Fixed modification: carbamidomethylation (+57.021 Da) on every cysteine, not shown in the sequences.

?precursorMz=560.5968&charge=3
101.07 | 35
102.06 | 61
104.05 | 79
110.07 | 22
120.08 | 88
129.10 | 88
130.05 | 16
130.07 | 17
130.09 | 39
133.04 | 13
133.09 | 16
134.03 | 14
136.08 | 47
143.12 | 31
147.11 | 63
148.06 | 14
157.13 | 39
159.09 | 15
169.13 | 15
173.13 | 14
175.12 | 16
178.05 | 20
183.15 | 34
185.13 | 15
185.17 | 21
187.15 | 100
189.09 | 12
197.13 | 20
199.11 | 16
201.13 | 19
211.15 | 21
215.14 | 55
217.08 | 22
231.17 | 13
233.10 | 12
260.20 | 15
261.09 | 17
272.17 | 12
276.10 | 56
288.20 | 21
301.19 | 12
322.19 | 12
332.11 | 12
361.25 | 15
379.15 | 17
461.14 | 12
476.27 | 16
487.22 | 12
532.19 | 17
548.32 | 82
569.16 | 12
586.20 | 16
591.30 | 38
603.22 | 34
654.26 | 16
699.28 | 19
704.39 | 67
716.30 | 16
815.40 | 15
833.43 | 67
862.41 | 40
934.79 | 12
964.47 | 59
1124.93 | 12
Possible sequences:
1. CGNQ[+0.9840]AAIMELDDTLK, moderate, 75%
2. CGN[+0.9840]QAAIMELDDTLK, very low, 25%
Too few site-determining ions to place the modification firmly.
Peak annotations under the best match: {"129.10": "y1-H2O", "104.05": "immonium M", "833.43": "y7", "704.39": "y6", "147.11": "y1", "102.06": "immonium E", "964.47": "y8", "130.09": "y1-NH3", "591.30": "y5", "603.22": "b6", "699.28": "b7-NH3", "532.19": "b5", "586.20": "b6-NH3", "476.27": "y4", "716.30": "b7", "260.20": "y2", "361.25": "y3", "133.04": "a1", "461.14": "b4", "332.11": "int. DDT"}

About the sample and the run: Sample: Homo sapiens. Sample details: method: Q Exactive, LC-MS/MS. Digestion was done with trypsin. The data were collected using HCD fragmentation.